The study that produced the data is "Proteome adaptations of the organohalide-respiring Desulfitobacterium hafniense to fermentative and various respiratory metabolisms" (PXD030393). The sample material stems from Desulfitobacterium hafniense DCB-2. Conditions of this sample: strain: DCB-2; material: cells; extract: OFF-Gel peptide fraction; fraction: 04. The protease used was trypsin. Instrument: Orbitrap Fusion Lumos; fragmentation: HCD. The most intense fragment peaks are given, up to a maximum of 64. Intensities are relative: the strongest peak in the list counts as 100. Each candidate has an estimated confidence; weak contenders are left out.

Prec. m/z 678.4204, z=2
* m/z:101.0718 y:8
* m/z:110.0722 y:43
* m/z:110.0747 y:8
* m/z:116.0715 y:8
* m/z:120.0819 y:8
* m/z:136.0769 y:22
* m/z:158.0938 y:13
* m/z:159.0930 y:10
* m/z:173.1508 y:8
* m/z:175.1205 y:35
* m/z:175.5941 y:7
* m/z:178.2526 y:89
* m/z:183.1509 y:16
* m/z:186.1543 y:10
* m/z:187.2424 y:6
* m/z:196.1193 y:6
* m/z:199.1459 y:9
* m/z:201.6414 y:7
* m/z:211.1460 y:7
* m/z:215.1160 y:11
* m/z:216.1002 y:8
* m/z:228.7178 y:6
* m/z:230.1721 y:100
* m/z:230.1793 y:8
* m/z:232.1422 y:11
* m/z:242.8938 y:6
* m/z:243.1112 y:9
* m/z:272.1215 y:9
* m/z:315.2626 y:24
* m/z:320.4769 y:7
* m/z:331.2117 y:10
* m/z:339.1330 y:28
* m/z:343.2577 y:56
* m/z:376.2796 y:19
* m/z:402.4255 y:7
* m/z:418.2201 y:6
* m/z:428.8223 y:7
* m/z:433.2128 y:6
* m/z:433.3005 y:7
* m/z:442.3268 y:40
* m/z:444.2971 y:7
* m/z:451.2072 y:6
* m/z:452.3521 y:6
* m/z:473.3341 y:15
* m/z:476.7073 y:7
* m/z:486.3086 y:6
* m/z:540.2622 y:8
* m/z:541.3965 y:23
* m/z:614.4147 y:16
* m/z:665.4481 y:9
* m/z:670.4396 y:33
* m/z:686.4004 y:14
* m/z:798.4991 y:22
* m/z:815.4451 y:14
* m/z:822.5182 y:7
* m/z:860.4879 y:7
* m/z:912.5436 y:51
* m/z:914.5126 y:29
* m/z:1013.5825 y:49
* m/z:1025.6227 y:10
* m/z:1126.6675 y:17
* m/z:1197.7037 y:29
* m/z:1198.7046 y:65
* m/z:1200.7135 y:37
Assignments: 101.0718 imm. Q, 158.0938 y1-NH3, 175.1205 y1, 215.1160 y2-NH3, 230.1721 intact tag, 232.1422 y2, 315.2626 a1, 331.2117 y3, 343.2577 b1, 442.3268 b2, 444.2971 y4, 541.3965 b3, 670.4396 b4, 686.4004 y6, 798.4991 b5, 815.4451 y7, 912.5436 b6, 914.5126 y8, 1013.5825 y9, 1025.6227 b7
Call: [TMT6plex]-LVVEQNIVGR, confident, 99%
Modifications: a TMT 6/10/11-plex tag on the N-terminus; Elemental formula: C57[13C]4H107N16[15N]O17; Theoretical neutral mass: 1354.8135 Da; Protein: D-alanine--D-alanine ligase (ddl, B8FWD5); Position in protein: 216-225